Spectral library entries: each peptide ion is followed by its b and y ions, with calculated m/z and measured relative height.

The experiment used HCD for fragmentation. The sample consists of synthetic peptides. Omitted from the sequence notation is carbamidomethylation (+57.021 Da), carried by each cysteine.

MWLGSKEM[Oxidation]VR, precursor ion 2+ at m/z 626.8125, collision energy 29
175.1190 / 213 "y1"
318.1271 / 1000 "b2"
411.7105 / 67 "y7^2"
431.2112 / 172 "b3"
468.2526 / 572 "y8^2"
550.2654 / 80 "y4"
561.2922 / 480 "y9^2"
678.3604 / 74 "y5"
765.3923 / 172 "y6"
822.4138 / 971 "y7"
935.4979 / 705 "y8"
1121.5771 / 53 "y9"

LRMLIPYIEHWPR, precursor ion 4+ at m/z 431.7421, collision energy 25
175.1190 / 30 "y1"
201.1201 / 43 "b3^2"
257.6621 / 10 "b4^2"
270.1924 / 35 "b2"
272.1717 / 94 "y2"
298.1586 / 27 "y4^2"
314.2042 / 5 "b5^2"
362.6799 / 8 "y5^2"
366.5224 / 402 "y8^3"
401.2329 / 87 "b3"
419.2219 / 91 "y6^2"
458.2510 / 72 "y3"
500.7536 / 159 "y7^2"
514.3170 / 728 "b4"
549.2800 / 1000 "y8^2"
595.3099 / 82 "y4"
627.4011 / 166 "b5"
724.3525 / 120 "y5"
837.4366 / 120 "y6"
1000.4999 / 55 "y7"

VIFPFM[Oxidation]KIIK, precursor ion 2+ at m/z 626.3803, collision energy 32
147.1128 / 148 "y1"
213.1598 / 1000 "b2"
260.1969 / 79 "y2"
360.2282 / 87 "b3"
373.2809 / 28 "y3"
398.2435 / 32 "y6^2"
446.7699 / 881 "y7^2"
501.3759 / 47 "y4"
520.3041 / 815 "y8^2"
576.8461 / 26 "y9^2"
648.4113 / 57 "y5"
751.3848 / 8 "b6"
795.4797 / 164 "y6"
879.4797 / 16 "b7"
892.5325 / 871 "y7"
992.5638 / 40 "b8"
1039.6008 / 472 "y8"
1105.6478 / 14 "b9"
1152.6849 / 19 "y9"

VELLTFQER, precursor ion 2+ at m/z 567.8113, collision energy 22
175.1190 / 39 "y1"
229.1183 / 888 "b2"
304.1616 / 47 "y2"
340.6718 / 13 "y5^2"
342.2024 / 614 "b3"
397.2138 / 19 "y6^2"
432.2201 / 120 "y3"
453.7558 / 255 "y7^2"
455.2864 / 216 "b4"
518.2771 / 61 "y8^2"
556.3341 / 90 "b5"
579.2885 / 370 "y4"
680.3362 / 1000 "y5"
703.4025 / 19 "b6"
793.4203 / 580 "y6"
831.4611 / 12 "b7"
906.5043 / 839 "y7"
960.5037 / 12 "b8"
1035.5470 / 70 "y8"

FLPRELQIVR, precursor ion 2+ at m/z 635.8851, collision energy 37
175.1190 / 1000 "y1"
261.1598 / 180 "b2"
274.1874 / 73 "y2"
387.2714 / 63 "y3"
442.7531 / 57 "b7^2"
457.2825 / 24 "y7^2"
499.2951 / 30 "b8^2"
505.8089 / 608 "y8^2"
514.3137 / 62 "b4"
515.3300 / 89 "y4"
562.3510 / 113 "y9^2"
628.4141 / 234 "y5"
643.3562 / 65 "b5"
756.4403 / 99 "b6"
757.4567 / 334 "y6"
884.4988 / 405 "b7"
913.5578 / 15 "y7"
997.5829 / 283 "b8"
1010.6105 / 68 "y8"
1096.6514 / 205 "b9"

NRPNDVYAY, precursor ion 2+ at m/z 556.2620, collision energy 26
182.0812 / 580 "y1"
253.1183 / 466 "y2"
271.1513 / 37 "b2"
299.1406 / 19 "b5^2"
348.6748 / 141 "b6^2"
416.1816 / 97 "y3"
430.2065 / 192 "b7^2"
465.7250 / 192 "b8^2"
597.2739 / 253 "b5"
696.3423 / 875 "b6"
841.3727 / 21 "y7"
859.4057 / 1000 "b7"
930.4428 / 727 "b8"

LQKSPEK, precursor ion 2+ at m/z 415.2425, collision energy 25
147.1128 / 144 "y1"
242.1499 / 408 "b2"
276.1554 / 20 "y2"
294.6712 / 11 "y5^2"
342.1898 / 12 "b6^2"
358.7005 / 179 "y6^2"
370.2449 / 27 "b3"
373.2082 / 185 "y3"
457.2769 / 62 "b4"
460.2402 / 336 "y4"
588.3351 / 1000 "y5"
683.3723 / 86 "b6"
716.3937 / 286 "y6"

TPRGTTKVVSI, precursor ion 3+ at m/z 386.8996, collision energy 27
132.1019 / 1000 "y1"
219.1339 / 802 "y2"
318.2024 / 36 "y3"
355.2088 / 43 "b3"
371.7140 / 189 "b7^2"
421.2481 / 516 "b8^2"
470.7823 / 313 "b9^2"
480.7955 / 34 "y9^2"
513.2780 / 133 "b5"
514.2984 / 365 "b10^2"
529.3218 / 749 "y10^2"
545.3657 / 72 "y5"
614.3256 / 302 "b6"
646.4134 / 32 "y6"
742.4206 / 291 "b7"
841.4890 / 127 "b8"

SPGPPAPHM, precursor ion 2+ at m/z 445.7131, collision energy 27
150.0583 / 1000 "y1"
185.0921 / 319 "b2"
242.1135 / 217 "b3"
287.1172 / 71 "y2"
325.1600 / 632 "y6^2"
339.1663 / 64 "b4"
353.6707 / 169 "y7^2"
371.1876 / 120 "b8^2"
384.1700 / 538 "y3"
402.1971 / 649 "y8^2"
436.2191 / 536 "b5"
455.2071 / 53 "y4"
507.2562 / 58 "b6"
552.2599 / 879 "y5"
649.3126 / 502 "y6"
706.3341 / 871 "y7"

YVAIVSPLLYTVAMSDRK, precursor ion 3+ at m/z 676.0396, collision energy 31
147.1128 / 74 "y1"
263.1390 / 1000 "b2"
303.2139 / 170 "y2"
334.1761 / 694 "b3"
418.2408 / 32 "y3"
447.2602 / 91 "b4"
505.2729 / 123 "y4"
535.7686 / 24 "y9^2"
546.3286 / 30 "b5"
592.3106 / 90 "y10^2"
636.3134 / 167 "y5"
648.8527 / 38 "y11^2"
697.3790 / 887 "y12^2"
707.3505 / 406 "y6"
740.8951 / 740 "y13^2"
790.4293 / 520 "y14^2"
806.4189 / 231 "y7"
846.9713 / 196 "y15^2"
882.4899 / 584 "y16^2"
907.4666 / 433 "y8"
932.0240 / 25 "y17^2"
940.5029 / 35 "b17^2"
1070.5299 / 580 "y9"
1183.6140 / 243 "y10"
1296.6980 / 70 "y11"
1393.7509 / 350 "y12"
1480.7828 / 164 "y13"
1579.8512 / 58 "y14"